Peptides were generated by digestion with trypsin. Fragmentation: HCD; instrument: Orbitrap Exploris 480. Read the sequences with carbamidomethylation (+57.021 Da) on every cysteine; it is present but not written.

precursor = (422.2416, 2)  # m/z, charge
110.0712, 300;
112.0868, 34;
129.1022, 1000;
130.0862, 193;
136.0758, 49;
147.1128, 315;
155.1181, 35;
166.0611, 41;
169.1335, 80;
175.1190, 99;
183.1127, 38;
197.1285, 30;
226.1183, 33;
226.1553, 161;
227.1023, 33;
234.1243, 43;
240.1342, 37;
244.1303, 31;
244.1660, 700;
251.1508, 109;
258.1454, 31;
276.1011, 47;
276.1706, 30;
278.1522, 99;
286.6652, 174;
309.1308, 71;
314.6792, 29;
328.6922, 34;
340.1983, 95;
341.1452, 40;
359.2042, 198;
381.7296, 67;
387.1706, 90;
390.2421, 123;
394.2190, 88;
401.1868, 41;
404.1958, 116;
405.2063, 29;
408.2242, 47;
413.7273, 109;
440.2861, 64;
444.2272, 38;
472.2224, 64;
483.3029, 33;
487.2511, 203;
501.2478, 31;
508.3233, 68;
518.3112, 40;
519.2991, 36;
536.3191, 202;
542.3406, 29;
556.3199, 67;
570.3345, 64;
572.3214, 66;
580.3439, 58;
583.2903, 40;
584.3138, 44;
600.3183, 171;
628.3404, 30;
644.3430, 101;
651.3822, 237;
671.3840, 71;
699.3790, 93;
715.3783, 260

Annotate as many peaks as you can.
y1 +K at 147.1128 | y2 +P at 244.1660 | y4 +PV at 440.2861 | y6 +GM[+15.9949] at 644.3430 | y7 +A at 715.3783 | b4 at 404.1958 | b5 +P at 501.2478 | b6 +V at 600.3183 | y1-H2O at 129.1022 | y1-NH3 at 130.0862 | y2-H2O at 226.1553 | y6-CH4SO at 580.3439 | y7-CH4SO at 651.3822 | b2-NH3 at 183.1127 | b3-NH3 at 240.1342 | b4-CH4SO at 340.1983 | b4-NH3 at 387.1706 | b6-CH4SO at 536.3191 | b6-NH3 at 583.2903 | a6 at 572.3214 | precursor-CH4SO²⁺ at 390.2421 | precursor-NH3²⁺ at 413.7273 | internal-AGM[+15.9949] at 276.1011 | internal-GM[+15.9949]PV at 401.1868

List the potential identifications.
1. KAGM[+15.9949]PVPK | secure